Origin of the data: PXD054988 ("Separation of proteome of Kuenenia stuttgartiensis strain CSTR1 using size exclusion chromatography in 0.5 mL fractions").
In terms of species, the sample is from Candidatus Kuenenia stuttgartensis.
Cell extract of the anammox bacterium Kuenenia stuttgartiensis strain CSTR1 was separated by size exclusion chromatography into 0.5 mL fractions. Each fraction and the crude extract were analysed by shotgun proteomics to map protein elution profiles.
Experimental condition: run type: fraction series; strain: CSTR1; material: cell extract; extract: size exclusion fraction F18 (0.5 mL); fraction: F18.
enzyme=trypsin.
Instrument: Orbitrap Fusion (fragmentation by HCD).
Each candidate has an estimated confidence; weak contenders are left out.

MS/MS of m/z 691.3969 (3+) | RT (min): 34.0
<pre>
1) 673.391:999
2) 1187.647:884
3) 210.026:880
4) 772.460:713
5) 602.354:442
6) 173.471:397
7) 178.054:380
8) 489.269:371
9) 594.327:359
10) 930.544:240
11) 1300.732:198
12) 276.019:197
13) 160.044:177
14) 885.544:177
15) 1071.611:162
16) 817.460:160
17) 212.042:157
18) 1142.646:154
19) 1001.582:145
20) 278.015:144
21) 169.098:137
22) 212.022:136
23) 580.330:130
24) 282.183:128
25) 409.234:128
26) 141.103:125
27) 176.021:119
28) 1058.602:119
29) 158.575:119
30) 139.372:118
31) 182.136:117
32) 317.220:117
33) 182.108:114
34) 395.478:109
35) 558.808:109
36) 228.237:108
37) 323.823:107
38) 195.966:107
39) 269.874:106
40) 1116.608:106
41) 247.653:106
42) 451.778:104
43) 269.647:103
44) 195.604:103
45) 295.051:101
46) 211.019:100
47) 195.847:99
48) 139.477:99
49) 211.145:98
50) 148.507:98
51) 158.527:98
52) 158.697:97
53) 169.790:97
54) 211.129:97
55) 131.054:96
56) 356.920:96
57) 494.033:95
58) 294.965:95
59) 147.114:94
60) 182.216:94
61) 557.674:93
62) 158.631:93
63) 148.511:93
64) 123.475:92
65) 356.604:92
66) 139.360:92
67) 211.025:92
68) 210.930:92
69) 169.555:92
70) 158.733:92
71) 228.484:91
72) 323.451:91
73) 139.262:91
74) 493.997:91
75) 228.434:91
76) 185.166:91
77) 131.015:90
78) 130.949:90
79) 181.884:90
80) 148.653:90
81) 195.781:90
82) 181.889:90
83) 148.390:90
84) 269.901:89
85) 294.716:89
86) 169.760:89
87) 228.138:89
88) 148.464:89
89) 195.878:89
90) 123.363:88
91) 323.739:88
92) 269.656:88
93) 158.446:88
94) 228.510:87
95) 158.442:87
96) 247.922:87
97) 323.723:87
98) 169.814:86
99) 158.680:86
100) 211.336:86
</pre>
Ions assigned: a2 = 141.103; y1 = 147.114; b2 = 169.098; b3 = 282.183; y3 = 317.220; b8++ = 409.234; y5 = 489.269; b12++ = 594.327; y6 = 602.354; y7 = 673.391; y8 = 772.460; b8 = 817.460; y9 = 885.544; b9 = 930.544; b10 = 1001.582; b11 = 1058.602; y11 = 1071.611; y12 = 1142.646; b12 = 1187.647; b13 = 1300.732
Ranked matches:
#1 APLVLGHEIAGEIVAIGDAVK, probability 0.99
Calculated monoisotopic mass: 2071.1677 Da
Matched intensity: 38%
Bond coverage: 13 of 20
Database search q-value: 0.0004
Measured neutral mass: 2071.169 Da
Order not fixed by the main ion series: A1-P2, V4-E8, G17-D18, A19-V20